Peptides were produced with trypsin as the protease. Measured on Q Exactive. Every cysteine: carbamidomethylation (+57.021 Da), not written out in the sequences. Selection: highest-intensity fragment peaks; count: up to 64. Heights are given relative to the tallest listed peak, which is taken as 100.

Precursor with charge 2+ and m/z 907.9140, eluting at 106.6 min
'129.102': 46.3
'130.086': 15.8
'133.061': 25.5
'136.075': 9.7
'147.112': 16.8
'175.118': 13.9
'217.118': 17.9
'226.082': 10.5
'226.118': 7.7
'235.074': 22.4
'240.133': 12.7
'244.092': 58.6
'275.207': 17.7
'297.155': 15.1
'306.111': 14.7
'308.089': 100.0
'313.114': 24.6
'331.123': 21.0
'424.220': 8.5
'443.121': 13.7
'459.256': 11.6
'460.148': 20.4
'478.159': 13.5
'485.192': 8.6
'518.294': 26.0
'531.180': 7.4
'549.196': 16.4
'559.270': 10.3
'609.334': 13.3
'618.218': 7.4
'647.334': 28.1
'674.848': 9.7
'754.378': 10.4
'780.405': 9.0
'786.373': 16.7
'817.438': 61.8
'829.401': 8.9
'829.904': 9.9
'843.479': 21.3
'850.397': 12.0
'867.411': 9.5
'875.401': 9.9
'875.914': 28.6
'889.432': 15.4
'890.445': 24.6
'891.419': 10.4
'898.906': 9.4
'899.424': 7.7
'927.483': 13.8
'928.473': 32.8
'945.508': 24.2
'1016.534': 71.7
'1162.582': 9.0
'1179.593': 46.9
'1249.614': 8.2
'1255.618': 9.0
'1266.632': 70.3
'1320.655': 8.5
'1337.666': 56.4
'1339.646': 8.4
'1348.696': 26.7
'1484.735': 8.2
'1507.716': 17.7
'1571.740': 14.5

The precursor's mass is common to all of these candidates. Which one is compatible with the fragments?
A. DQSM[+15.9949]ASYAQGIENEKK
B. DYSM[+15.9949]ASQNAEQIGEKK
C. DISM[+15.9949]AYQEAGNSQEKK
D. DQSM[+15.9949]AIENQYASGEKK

A: DQSM[+15.9949]ASYAQGIENEKK. The b and y ions that match come to 16 for A, 4 for B, 3 for C and 11 for D.

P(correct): 0.99
Annotated peaks:
1016.534	y_9
1266.632	y_11
817.438	y_7
244.092	b_2
1337.666	y_12
1179.593	y_10
129.102	y_1-18
928.473	y_8-17
875.914	precursor-64^2+
647.334	y_5
518.294	y_4
313.114	b_3-18
235.074	internal SM[+15.9949]
331.123	b_3
460.148	b_4-18
275.207	y_2
147.112	y_1
786.373	y_14^2+
549.196	b_5
130.086	y_1-17
306.111	internal SM[+15.9949]A
1571.740	y_14
927.483	y_8-18
478.159	b_4
850.397	y_15^2+
226.082	b_2-18
136.075	imm. Y
898.906	precursor-18^2+
531.180	b_5-18
618.218	b_6-18